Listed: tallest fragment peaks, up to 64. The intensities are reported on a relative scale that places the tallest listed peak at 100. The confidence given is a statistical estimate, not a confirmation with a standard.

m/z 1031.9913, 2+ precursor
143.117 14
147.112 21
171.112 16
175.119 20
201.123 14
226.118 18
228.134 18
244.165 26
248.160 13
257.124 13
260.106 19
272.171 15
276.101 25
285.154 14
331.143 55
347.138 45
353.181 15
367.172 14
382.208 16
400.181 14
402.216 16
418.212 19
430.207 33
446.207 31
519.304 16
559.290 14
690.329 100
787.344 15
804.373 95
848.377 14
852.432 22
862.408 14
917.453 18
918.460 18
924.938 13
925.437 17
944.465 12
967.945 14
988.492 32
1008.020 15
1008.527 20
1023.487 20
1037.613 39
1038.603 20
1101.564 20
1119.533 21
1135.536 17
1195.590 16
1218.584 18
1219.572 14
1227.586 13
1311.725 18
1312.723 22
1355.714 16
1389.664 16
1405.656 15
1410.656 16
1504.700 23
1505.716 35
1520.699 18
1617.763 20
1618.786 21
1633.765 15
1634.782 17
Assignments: y1 (147.112); y2 (248.160); y6 (690.329); y7 (804.373); y8 (917.453); y9 (988.492); y10 (1119.533); y13 (1389.664); y14 (1504.700); y15 (1617.763); b3 (276.101); b4 (347.138); b5 (446.207); b6 (559.290); y7-NH3 (787.344); b5-CH4SO (382.208); a5 (418.212); p-NH3(2+) (1023.487); internal IDGN (400.181); y8 iso1 (918.460); y14 iso1 (1505.716)
First choice: GAM[Oxidation]AVIDGNVMAINPSEETK
Assignment confidence: 0.99
Modifications: oxidation on M3 | Monoisotopic mass: 2061.9711 Da | Precursor mass error: -1.5 ppm | Cleavages seen: 12 of 19 | Observed mass: 2061.968 Da | Order not fixed by the main ion series: G1-M3, G8-V10, P15-E18

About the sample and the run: Organisms in this study: Homo sapiens and Mus musculus. Proteolysis: trypsin. Run on Q Exactive.